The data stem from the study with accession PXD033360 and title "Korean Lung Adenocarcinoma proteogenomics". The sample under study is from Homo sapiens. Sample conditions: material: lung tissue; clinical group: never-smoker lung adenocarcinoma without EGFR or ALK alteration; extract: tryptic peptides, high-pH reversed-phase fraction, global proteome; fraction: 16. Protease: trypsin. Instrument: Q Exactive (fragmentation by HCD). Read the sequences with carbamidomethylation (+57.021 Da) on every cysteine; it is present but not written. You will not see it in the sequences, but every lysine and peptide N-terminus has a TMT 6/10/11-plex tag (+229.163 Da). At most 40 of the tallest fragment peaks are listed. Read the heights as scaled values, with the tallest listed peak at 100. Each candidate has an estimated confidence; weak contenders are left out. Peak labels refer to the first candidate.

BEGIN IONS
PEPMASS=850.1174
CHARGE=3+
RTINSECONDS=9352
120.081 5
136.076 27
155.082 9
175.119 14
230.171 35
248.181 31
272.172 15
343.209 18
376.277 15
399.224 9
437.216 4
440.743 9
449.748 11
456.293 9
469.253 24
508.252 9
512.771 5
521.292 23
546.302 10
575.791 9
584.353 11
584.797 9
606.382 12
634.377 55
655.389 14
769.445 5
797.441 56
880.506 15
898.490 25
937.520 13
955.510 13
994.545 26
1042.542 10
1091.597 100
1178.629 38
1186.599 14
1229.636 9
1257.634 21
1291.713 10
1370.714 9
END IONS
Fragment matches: y1+ +R = 175.12, y2+ +P = 272.17, y3+ +A = 343.21, y4+ +I = 456.29, y5+ +Q = 584.35, y6+ +A = 655.39, y8+ +PQ = 880.51, y9+ +G = 937.52, y10+ +G = 994.55, y11+ +P = 1091.60, y11++ = 546.30, y12+ +S = 1178.63, y13+ +L = 1291.71, b3+ +GFS = 521.29, b4+ +L = 634.38, b5+ +Y = 797.44, b6+ +T = 898.49, b7+ +G = 955.51, b8+ +S = 1042.54, b10+ +SG = 1186.60, b11+ +A = 1257.63, b12+ +L = 1370.71, a4+ = 606.38, a5+ = 769.45, a11+ = 1229.64, internal PG = 155.08, internal PGGPQ = 437.22, internal PGGPQA = 508.25, Imm-F = 120.08, Imm-Y = 136.08, cleaved tag = 230.17
Leading candidate: GFSLYTGSSGALSPGGPQAQIAPR [99%]
Formula: C110[13C]4H179N30[15N]O35; Share of listed intensity explained: 84%; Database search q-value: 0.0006; From protein: EMILIN-1 (EMILIN1, Q9Y6C2); Residues the ladder does not order: G1-S3, S9-G10, P17-Q18